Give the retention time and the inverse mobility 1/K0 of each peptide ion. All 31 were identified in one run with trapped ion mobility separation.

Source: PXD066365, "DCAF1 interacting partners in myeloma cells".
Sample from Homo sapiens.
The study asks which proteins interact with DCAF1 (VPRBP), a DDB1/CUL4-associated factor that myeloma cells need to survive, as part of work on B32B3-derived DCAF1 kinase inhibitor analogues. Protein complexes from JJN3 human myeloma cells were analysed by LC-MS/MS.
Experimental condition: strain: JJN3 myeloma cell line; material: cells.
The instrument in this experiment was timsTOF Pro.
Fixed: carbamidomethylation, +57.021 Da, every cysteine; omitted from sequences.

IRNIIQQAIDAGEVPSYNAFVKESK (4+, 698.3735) RT 95.5 min; 1/K0 = 0.909
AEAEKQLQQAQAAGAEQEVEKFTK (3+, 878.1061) RT 69.5 min; 1/K0 = 1.081
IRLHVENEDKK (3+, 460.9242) RT 12.5 min; 1/K0 = 0.754
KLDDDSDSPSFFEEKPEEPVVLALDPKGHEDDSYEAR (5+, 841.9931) RT 89.8 min; 1/K0 = 1.013
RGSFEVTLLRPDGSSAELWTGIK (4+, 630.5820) RT 94.4 min; 1/K0 = 0.910
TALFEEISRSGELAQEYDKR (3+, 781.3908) RT 85.0 min; 1/K0 = 1.005
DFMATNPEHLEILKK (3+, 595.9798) RT 74.2 min; 1/K0 = 0.843
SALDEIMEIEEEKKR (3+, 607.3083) RT 78.9 min; 1/K0 = 0.839
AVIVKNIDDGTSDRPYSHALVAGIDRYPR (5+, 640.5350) RT 72.3 min; 1/K0 = 0.906
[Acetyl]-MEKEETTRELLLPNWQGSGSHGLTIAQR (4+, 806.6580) RT 90.0 min; 1/K0 = 1.003
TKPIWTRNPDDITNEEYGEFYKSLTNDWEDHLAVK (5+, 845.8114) RT 101.4 min; 1/K0 = 0.987
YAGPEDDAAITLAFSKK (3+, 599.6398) RT 78.1 min; 1/K0 = 0.872
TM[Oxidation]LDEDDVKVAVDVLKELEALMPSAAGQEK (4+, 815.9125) RT 117.7 min; 1/K0 = 1.017
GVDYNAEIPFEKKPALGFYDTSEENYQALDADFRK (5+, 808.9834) RT 95.1 min; 1/K0 = 1.013
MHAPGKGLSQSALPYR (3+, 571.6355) RT 48.5 min; 1/K0 = 0.844
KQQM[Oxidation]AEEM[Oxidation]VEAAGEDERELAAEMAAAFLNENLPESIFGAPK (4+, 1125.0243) RT 114.7 min; 1/K0 = 1.249
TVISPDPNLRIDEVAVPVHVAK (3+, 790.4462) RT 85.8 min; 1/K0 = 1.005
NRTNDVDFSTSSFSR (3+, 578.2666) RT 54.8 min; 1/K0 = 0.780
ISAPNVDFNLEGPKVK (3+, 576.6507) RT 77.6 min; 1/K0 = 0.840
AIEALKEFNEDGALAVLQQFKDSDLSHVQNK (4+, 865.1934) RT 102.6 min; 1/K0 = 1.060
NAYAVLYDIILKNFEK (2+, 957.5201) RT 112.1 min; 1/K0 = 1.178
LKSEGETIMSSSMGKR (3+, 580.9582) RT 42.1 min; 1/K0 = 0.866
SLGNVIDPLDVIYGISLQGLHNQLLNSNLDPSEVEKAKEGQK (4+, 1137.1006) RT 112.9 min; 1/K0 = 1.157
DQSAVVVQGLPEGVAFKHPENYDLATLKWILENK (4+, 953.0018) RT 106.0 min; 1/K0 = 1.123
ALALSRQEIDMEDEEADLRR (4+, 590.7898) RT 72.7 min; 1/K0 = 0.838
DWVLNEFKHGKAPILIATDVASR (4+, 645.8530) RT 93.8 min; 1/K0 = 0.888
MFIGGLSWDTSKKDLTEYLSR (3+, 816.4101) RT 98.2 min; 1/K0 = 1.034
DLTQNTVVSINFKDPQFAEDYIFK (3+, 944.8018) RT 106.1 min; 1/K0 = 1.006
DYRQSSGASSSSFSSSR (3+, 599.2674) RT 36.5 min; 1/K0 = 0.790
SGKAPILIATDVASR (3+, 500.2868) RT 61.7 min; 1/K0 = 0.741
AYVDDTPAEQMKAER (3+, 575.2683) RT 48.9 min; 1/K0 = 0.853